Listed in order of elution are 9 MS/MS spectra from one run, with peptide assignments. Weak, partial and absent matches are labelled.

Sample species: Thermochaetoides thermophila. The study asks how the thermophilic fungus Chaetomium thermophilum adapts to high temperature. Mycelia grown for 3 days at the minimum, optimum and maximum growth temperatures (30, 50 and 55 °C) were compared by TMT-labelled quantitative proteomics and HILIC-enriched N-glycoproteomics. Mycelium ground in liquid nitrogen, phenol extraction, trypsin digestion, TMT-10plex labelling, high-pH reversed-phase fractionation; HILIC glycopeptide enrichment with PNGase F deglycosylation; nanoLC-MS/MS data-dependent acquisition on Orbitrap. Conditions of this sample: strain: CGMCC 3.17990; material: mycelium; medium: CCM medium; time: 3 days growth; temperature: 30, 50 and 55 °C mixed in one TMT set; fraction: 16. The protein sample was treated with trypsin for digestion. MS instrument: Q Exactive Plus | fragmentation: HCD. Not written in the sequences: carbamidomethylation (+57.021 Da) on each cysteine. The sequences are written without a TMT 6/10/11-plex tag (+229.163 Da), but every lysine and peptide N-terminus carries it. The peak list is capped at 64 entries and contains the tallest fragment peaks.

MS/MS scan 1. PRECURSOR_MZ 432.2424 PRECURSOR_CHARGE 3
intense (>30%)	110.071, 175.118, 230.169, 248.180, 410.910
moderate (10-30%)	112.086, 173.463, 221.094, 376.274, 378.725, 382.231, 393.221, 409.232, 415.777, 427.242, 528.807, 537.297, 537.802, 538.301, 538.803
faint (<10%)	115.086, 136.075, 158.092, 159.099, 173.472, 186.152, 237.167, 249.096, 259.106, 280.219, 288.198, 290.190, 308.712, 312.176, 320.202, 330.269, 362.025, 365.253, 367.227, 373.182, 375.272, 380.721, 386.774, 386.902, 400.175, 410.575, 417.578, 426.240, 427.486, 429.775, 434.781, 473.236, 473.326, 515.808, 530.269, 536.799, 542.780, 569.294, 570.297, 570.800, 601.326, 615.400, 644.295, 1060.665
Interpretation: unidentified

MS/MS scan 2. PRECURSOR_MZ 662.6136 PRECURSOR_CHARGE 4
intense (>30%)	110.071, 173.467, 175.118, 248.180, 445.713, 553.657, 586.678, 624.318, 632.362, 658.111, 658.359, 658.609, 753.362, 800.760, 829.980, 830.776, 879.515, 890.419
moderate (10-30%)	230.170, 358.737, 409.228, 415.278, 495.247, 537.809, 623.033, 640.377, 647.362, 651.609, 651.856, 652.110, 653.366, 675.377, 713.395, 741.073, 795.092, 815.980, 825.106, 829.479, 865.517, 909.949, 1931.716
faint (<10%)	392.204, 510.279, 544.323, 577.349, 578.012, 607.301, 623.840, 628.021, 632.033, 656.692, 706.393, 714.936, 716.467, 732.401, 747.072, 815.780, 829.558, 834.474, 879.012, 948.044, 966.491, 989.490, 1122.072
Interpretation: not identified

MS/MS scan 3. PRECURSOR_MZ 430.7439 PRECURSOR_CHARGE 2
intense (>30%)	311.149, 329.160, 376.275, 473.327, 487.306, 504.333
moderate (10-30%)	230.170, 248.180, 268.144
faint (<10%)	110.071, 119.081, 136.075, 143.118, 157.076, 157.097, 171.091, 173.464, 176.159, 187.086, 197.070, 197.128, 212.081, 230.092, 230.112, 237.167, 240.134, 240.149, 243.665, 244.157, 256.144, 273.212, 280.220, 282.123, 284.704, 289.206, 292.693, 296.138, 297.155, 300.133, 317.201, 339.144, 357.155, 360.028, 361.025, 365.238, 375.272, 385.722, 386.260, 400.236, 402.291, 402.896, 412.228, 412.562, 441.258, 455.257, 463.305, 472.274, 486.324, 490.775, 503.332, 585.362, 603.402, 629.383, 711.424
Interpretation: no reliable match

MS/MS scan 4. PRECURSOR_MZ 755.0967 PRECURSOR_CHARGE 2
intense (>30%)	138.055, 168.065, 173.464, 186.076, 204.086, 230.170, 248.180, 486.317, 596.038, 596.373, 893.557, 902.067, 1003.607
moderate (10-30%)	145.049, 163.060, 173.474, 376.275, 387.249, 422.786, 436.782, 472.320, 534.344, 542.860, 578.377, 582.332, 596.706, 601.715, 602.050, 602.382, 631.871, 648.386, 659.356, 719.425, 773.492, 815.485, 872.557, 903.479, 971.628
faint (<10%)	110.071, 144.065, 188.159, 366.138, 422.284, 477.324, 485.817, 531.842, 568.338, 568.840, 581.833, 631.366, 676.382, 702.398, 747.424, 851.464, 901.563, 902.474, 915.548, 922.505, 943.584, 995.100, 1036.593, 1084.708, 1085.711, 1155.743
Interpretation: no reliable match

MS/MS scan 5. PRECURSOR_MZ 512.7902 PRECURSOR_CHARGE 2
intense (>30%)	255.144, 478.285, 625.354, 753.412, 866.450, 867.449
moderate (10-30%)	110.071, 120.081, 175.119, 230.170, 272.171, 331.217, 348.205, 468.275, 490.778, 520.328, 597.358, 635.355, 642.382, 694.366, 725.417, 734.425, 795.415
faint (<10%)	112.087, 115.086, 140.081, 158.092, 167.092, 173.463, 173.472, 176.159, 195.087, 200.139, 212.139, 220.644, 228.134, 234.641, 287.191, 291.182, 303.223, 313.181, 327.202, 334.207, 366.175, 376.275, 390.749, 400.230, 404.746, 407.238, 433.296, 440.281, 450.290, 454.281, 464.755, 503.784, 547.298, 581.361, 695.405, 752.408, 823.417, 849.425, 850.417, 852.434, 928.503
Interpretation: unassigned

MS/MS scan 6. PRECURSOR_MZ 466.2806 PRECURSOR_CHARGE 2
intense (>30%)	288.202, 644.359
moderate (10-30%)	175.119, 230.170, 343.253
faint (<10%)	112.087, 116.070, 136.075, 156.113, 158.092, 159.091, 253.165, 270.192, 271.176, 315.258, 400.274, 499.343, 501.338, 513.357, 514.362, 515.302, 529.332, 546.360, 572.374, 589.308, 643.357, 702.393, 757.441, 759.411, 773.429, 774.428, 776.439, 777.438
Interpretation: unidentified

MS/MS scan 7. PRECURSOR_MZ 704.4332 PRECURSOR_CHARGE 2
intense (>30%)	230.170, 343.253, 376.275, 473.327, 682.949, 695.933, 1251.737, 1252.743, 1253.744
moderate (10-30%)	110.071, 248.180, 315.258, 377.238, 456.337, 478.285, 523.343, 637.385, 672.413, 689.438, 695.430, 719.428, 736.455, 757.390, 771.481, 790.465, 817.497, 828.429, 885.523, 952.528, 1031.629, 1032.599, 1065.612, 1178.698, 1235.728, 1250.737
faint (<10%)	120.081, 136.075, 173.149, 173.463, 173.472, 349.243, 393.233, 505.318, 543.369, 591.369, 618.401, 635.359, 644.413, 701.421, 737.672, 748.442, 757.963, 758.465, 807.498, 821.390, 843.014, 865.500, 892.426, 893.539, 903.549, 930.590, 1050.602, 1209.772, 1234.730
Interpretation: LLSEVNFK
P(correct): 98%
Also possible: none
Precursor error: -1.5 ppm
Intensity explained: 39%
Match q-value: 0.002
From protein: Ubiquitin carboxyl-terminal hydrolase-like protein (CTHT_0026420, G0S6J3)
Residues whose order the peaks leave open: none
Marked peaks: 120.081 (imm F) | 230.170 (tag ion) | 315.258 (a1+) | 343.253 (b1+) | 376.275 (y1+) | 456.337 (b2+) | 523.343 (y2+) | 543.369 (b3+) | 637.385 (y3+) | 644.413 (a4+) | 672.413 (b4+) | 695.430 (p-H2O++) | 719.428 (y4-NH3+) | 736.455 (y4+) | 771.481 (b5+) | 865.500 (y5+) | 885.523 (b6+) | 952.528 (y6+) | 1032.599 (b7+) | 1065.612 (y7+)

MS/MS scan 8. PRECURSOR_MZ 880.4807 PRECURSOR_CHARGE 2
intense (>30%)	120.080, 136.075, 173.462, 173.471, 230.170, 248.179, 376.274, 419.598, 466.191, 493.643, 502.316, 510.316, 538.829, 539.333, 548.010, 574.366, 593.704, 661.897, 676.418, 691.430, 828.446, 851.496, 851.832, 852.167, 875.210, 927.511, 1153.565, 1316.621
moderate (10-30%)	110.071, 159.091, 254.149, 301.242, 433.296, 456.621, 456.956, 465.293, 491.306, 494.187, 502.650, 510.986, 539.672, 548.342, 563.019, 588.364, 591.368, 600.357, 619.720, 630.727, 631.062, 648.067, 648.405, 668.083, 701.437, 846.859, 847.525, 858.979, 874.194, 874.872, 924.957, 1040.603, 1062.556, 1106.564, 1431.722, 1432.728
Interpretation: not identified

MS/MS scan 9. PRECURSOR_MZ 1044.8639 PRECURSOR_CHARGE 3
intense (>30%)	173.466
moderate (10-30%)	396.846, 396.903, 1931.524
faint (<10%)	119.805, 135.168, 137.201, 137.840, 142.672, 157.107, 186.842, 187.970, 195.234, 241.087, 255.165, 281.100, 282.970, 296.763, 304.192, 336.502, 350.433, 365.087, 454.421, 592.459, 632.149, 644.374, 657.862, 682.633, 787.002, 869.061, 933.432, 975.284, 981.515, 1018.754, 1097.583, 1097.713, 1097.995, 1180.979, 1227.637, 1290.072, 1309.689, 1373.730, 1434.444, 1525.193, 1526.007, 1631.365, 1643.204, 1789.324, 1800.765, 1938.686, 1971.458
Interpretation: unknown